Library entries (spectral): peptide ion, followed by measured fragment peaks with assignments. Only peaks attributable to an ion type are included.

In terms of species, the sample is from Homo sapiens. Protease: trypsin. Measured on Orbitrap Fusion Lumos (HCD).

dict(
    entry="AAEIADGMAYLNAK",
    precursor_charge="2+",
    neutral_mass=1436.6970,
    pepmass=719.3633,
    data=[(115.09,42,"a2"),(129.10,89,"y1-H2O"),(130.09,24,"y1-NH3"),(136.08,77,"immonium Y"),(143.08,55,"b2"),(147.11,48,"y1"),(201.12,22,"y2-NH3"),(272.12,91,"b3"),(332.19,31,"y3"),(445.28,27,"y4"),(679.38,31,"y6"),(867.44,48,"y8"),(982.47,64,"y9"),(1053.51,100,"y10"),(1166.60,22,"y11")]
)
Probability: 90%

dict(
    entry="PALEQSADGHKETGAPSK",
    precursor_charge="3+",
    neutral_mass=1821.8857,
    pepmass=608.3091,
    data=[(110.07,87,"immonium H"),(129.10,100,"y1-H2O"),(130.09,43,"y1-NH3"),(141.10,60,"a2"),(147.11,55,"y1"),(169.10,80,"b2"),(234.14,19,"y2"),(282.18,26,"b3"),(331.20,60,"y3"),(506.27,24,"y10(2+)"),(560.30,18,"y6"),(671.34,25,"y7-H2O"),(689.34,27,"y7"),(698.33,34,"y14-NH3(2+)"),(771.37,29,"y15(2+)"),(817.45,58,"y8"),(827.91,39,"y16(2+)"),(863.43,33,"y17(2+)")]
)
Probability: 90%